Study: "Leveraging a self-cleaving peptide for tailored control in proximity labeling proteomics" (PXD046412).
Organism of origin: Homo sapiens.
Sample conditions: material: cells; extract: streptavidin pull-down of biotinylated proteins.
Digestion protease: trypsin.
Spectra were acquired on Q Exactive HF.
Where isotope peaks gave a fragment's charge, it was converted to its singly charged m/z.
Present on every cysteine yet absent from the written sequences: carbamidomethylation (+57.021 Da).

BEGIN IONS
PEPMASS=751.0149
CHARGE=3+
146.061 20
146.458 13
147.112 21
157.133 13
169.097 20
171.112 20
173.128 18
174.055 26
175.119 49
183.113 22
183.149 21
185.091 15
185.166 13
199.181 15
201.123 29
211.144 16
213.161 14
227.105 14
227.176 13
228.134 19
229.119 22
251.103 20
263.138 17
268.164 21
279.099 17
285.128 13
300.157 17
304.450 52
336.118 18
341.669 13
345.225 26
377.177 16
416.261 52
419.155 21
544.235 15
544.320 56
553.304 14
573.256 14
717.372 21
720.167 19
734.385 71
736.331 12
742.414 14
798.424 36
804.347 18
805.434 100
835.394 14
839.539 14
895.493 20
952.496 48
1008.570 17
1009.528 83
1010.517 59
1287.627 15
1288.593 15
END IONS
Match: YDGTVAEVEDYGFAW(+3.99)QAGLR
Posterior probability: 0.90
Close rivals: -
Chemical formula: C101H143N25O34; Explained intensity: 53%; Backbone bonds with an ion: 12 of 19; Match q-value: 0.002; From protein: Signal-induced proliferation-associated 1-like protein 3 (SIPA1L3, O60292); Location: 983-1002; Taxon: Homo sapiens; Observed mass: 2250.023 Da; Residues whose order the peaks leave open: Y1-D2, T4-V8, D10-Y11, G18-L19
What each peak is: VA internal (171.112), TV-CO internal (173.128), y1 (175.119), TV-H2O internal (183.113), TV internal (201.123), EV internal (229.119), a2 (251.103), b2 (279.099), VAE internal (300.157), b3 (336.118), y3 (345.225), y4 (416.261), b4-H2O (419.155), y5 (544.320), y6-NH3 (717.372), y6 (734.385), y7 (805.434), b8 (835.394), y8 (952.496), y9 (1009.528), y11 (1287.627)